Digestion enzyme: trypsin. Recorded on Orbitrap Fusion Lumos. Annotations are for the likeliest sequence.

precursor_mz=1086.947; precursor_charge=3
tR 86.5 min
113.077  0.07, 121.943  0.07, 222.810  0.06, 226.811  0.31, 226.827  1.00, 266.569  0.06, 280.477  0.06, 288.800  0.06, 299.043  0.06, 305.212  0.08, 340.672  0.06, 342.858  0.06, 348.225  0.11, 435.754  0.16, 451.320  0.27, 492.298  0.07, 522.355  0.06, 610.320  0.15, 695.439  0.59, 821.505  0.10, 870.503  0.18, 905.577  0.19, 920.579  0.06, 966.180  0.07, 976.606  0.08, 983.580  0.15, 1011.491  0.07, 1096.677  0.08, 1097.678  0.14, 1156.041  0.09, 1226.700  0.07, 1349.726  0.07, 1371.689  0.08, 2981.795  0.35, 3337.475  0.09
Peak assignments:
451.320  y(1) +K(+304.21)
695.439  y(3) +PF
348.225  y(3) 2+
905.577  y(5) +PL
976.606  y(6) +A
870.503  b(5)
435.754  b(5) 2+
983.580  b(6) +L
492.298  b(6) 2+
1096.677  b(7) +L
305.212  intact tag
Leading candidate: (+304.21)-HVDTILLENGTLNLTDQTAPLPFK(+304.21)
Match probability: 0.90
Matched intensity: 37%
Backbone bonds with an ion: 7 of 23
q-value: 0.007